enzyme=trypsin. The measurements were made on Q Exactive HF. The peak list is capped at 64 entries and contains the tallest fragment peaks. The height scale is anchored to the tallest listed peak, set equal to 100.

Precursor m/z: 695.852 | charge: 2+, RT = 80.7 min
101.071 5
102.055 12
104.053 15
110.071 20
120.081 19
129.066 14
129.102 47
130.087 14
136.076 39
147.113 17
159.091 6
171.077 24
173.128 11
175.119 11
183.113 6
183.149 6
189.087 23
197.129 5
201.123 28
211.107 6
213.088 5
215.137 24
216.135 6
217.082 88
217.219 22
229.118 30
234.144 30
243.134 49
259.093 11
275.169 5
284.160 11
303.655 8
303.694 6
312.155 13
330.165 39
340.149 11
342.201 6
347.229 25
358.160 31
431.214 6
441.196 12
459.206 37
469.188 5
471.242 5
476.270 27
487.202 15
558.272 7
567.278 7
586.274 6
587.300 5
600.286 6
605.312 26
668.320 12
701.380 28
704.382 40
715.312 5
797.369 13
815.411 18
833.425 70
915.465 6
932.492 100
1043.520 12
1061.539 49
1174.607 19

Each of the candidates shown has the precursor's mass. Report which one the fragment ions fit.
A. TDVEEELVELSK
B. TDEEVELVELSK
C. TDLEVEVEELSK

It's C: TDLEVEVEELSK.

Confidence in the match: firm
Interpreted peaks: 102.055 -> immonium E, 129.102 -> y1-18, 130.087 -> y1-17, 147.113 -> y1, 173.128 -> int(LS-28), 183.113 -> int(LS-18), 189.087 -> a2, 201.123 -> int(LS), 215.137 -> int(LE-28), 216.135 -> y2-18, 217.082 -> b2, 229.118 -> int(DL), 234.144 -> y2, 243.134 -> int(LE), 259.093 -> int(EE), 312.155 -> b3-18, 330.165 -> b3, 340.149 -> int(DLE-18), 342.201 -> int(LEV), 347.229 -> y3, 358.160 -> int(DLE), 431.214 -> a4, 441.196 -> b4-18, 459.206 -> b4, 471.242 -> int(LEVE), 476.270 -> y4, 487.202 -> int(EVEE), 558.272 -> b5, 587.300 -> y5-18, 605.312 -> y5, 704.382 -> y6, 815.411 -> y7-18, 833.425 -> y7, 915.465 -> y8-17, 932.492 -> y8, 1043.520 -> y9-18, 1061.539 -> y9, 1174.607 -> y10